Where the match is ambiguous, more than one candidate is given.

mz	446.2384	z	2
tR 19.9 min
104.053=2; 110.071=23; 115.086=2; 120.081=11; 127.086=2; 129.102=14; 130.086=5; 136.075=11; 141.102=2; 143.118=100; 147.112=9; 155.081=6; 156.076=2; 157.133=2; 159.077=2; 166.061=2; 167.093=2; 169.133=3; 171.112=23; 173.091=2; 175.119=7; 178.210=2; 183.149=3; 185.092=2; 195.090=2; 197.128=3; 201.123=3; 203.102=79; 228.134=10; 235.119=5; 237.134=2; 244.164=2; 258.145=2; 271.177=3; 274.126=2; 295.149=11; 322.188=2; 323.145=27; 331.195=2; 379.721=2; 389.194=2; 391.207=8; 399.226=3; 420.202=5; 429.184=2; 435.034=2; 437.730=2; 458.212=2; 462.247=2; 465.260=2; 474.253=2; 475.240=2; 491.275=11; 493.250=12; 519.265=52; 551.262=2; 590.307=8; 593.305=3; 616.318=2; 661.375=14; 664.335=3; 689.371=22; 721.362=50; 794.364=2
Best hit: GLGAGHPVPS - very strong
Modifications: none
Precursor error: +1.4 ppm
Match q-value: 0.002
Observed mass: 890.462 Da
Specificity: one end was not made by the enzyme
Interpreted peaks:
| m/z | ion |
|---|---|
| 203.102 | y2+ |
| 399.226 | y4+ |
| 593.305 | y6+ |
| 664.335 | y7+ |
| 721.362 | y8+ |
| 171.112 | b2+ |
| 228.134 | b3+ |
| 493.250 | b6+ |
| 590.307 | b7+ |
| 689.371 | b8+ |
| 185.092 | y2-H2O+ |
| 475.240 | b6-H2O+ |
| 143.118 | a2+ |
| 465.260 | a6+ |
| 661.375 | a8+ |
| 167.093 | internal-GH-CO |
| 169.133 | internal-PV-CO |
| 195.090 | internal-GH |
| 197.128 | internal-PV |
| 235.119 | internal-HP |
| 323.145 | internal-GAGH |
| 391.207 | internal-GHPV |
| 110.071 | Imm-H |

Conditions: Conditions of this sample: run type: standard; material: synthetic tryptic peptide pool. Instrument and fragmentation method: Orbitrap Fusion ETD, HCD. Material: synthetic peptides.